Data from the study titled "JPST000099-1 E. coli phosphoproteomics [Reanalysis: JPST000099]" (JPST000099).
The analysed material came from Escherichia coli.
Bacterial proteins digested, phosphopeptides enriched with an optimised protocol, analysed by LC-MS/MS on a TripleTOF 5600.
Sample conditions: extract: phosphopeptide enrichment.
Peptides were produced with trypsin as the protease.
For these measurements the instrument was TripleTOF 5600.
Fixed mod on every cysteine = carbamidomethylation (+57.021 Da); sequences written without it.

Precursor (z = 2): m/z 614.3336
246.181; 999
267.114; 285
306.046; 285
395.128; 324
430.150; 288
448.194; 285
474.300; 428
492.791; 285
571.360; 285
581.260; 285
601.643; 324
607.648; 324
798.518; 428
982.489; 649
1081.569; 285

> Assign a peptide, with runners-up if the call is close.
* ENGEVKPLDVK | 99%

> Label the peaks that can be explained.
* 246.181 = y2
* 430.150 = b4
* 474.300 = y4
* 492.791 = y9^2
* 798.518 = y7
* 982.489 = b9
* 1081.569 = b10

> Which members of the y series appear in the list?
y2, y4, y7 and y9.

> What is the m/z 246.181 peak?
The m/z 246.181 peak is y2, meaning the last 2 residues (VK), charge 1+.